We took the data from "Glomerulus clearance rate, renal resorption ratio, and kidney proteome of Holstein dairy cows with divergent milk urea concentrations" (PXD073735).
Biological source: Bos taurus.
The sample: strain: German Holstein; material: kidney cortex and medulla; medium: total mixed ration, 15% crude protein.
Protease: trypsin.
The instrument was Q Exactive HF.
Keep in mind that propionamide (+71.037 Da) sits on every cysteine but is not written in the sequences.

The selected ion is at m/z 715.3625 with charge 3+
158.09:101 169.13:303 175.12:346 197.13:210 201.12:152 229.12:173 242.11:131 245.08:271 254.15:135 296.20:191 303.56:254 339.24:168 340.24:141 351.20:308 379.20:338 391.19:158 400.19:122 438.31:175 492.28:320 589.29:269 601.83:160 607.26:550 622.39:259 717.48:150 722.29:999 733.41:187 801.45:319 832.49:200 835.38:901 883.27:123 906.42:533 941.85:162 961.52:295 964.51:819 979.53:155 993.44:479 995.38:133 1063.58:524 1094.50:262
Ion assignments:
722.29,y6+
835.38,y7+
607.26,y5+
906.42,y8+
993.44,y9+
175.12,y1+
379.20,b4-NH3+
492.28,b5-NH3+
961.52,b9-H2O+
245.08,int. DE
1094.50,y10+
622.39,b6+
832.49,b8-H2O+
229.12,int. LD
391.19,y3+
979.53,b9+
201.12,int. LD-CO
717.48,b7-H2O+
158.09,y1-NH3+
Peptide call: QPAVLILDEATSALDSESER (99%)
Formula: C90H150N24O36
Matched intensity: 58%
Organism: Bos taurus
Neutral mass: 2143.066 Da